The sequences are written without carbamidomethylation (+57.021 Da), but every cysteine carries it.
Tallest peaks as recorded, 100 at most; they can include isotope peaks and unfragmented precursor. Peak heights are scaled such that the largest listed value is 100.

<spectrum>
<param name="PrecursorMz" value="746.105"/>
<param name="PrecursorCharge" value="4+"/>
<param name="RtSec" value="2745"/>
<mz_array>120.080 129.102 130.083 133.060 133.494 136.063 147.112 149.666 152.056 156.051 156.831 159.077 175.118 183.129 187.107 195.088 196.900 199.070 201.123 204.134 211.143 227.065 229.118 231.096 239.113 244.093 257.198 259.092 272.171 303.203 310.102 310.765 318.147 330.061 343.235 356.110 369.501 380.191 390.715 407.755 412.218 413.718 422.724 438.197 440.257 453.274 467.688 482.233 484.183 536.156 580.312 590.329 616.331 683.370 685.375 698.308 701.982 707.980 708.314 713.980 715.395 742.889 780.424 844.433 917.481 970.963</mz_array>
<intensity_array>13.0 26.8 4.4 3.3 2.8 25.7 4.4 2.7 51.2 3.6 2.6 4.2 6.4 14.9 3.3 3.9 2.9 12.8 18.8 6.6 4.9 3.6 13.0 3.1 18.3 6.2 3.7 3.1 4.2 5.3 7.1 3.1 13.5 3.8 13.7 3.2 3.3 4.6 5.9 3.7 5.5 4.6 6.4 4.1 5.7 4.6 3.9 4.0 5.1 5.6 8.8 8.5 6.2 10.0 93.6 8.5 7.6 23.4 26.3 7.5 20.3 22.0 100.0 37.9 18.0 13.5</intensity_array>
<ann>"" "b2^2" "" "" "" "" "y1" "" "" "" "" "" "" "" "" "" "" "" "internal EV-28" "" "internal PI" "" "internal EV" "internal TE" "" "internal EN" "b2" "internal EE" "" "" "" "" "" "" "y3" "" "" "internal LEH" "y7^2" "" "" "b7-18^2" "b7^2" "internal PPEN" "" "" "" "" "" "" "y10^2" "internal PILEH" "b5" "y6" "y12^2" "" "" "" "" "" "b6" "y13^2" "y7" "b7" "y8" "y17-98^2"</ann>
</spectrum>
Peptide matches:
  KKTEEVEVES[+79.9663]EEDPILEHPPENPVK, probability 99%
Monoisotopic mass: 2980.3954 Da | Cleavages seen: 12 of 24 | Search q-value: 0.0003 | Protein: Protein IMPACT (Impact, O55091) | Residues: 128-152 | Taxon: Mus musculus | Measured neutral mass: 2980.391 Da

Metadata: The origin of the sample is Mus musculus. Conditions of this sample: strain: MMTV-PyMT tumour-derived cancer cells; material: cultured tumour epithelial cells; time: 2 days; extract: phosphopeptides (TiO2 enrichment). The enzyme used for digestion was trypsin. The spectra were recorded on Q Exactive.